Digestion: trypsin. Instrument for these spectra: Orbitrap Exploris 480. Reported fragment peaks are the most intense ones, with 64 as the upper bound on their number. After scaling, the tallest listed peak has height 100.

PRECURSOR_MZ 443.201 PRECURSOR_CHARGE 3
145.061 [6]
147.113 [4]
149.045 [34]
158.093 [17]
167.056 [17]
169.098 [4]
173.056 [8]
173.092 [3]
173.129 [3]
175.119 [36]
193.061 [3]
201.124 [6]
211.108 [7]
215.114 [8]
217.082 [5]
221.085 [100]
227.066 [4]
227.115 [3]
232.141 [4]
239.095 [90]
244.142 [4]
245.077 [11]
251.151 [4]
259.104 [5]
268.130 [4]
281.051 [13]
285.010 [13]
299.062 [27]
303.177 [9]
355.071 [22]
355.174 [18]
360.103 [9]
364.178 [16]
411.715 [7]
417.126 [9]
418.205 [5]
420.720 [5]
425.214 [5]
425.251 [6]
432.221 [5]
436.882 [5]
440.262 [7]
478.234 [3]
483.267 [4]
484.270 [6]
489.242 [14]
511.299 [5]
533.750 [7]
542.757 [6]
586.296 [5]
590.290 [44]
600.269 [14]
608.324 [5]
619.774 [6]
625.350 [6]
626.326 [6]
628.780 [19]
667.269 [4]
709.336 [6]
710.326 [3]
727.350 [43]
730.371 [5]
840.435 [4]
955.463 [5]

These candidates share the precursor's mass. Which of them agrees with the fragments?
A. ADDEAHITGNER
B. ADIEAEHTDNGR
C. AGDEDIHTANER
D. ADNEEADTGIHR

C, which is AGDEDIHTANER. Number of matched b and y ions: 3 for A, 3 for B, 13 for C and 2 for D.

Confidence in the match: secure, 99%
Peaks accounted for:
| m/z | ion |
|---|---|
| 158.093 | y1-NH3 |
| 175.119 | y1 |
| 355.174 | y6-H2O²⁺ |
| 360.103 | internal-DED |
| 364.178 | y6²⁺ |
| 411.715 | y7-H2O²⁺ |
| 417.126 | internal-GDED |
| 418.205 | y3 |
| 420.720 | y7²⁺ |
| 478.234 | y8²⁺ |
| 489.242 | y4 |
| 533.750 | y9-H2O²⁺ |
| 542.757 | y9²⁺ |
| 590.290 | y5 |
| 600.269 | y10²⁺ |
| 619.774 | y11-H2O²⁺ |
| 628.780 | y11²⁺ |
| 709.336 | y6-H2O |
| 710.326 | y6-NH3 |
| 727.350 | y6 |
| 840.435 | y7 |
| 955.463 | y8 |